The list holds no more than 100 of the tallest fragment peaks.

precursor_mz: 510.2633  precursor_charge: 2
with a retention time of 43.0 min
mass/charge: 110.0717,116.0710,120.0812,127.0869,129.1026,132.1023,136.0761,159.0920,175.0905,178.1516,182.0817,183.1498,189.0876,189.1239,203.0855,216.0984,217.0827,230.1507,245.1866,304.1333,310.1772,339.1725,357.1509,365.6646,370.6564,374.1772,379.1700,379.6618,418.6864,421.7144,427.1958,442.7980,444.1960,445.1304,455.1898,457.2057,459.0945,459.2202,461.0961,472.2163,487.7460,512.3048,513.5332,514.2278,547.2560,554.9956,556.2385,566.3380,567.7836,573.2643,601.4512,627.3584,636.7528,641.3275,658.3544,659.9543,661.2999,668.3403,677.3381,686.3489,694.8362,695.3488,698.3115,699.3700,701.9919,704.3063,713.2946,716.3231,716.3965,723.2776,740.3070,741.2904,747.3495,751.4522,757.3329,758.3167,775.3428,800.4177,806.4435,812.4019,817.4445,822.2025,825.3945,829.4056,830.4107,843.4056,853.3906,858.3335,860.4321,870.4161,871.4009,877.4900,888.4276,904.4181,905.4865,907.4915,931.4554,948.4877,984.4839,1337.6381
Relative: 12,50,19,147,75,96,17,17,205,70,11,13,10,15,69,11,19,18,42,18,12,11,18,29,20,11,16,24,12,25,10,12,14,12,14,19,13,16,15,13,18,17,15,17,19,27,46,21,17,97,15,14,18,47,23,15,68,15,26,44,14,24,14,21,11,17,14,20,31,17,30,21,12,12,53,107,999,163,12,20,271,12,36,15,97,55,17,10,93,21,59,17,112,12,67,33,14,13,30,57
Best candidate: AMTKDNNLL
Posterior probability: 99%
Calculated mass: 1018.5117 Da
Explained intensity: 58%
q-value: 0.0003
Observed mass: 1018.512 Da
Order taken from the database: K4-D5
Ion assignments: 132.1023: y1; 175.0905: a2; 203.0855: b2; 230.1507: int(TK); 245.1866: y2; 304.1333: b3; 379.1700: b7-H2O²⁺; 379.6618: b7-NH3²⁺; 457.2057: int(DNNL); 459.2202: int(TKDN); 472.2163: int(KDNN); 547.2560: b5; 661.2999: b6; 699.3700: y6-NH3; 716.3965: y6; 747.3495: a7; 757.3329: b7-H2O; 758.3167: b7-NH3; 775.3428: b7; 800.4177: y7-NH3; 817.4445: y7; 860.4321: a8; 870.4161: b8-H2O; 871.4009: b8-NH3; 888.4276: b8; 931.4554: y8-NH3; 948.4877: y8

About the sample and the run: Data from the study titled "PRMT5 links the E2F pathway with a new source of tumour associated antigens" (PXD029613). Species sampled: Homo sapiens. The sample: strain: HCT116; material: colon cancer cells. Note that the peptides were measured with no protease digestion. Recorded on Orbitrap Fusion Lumos.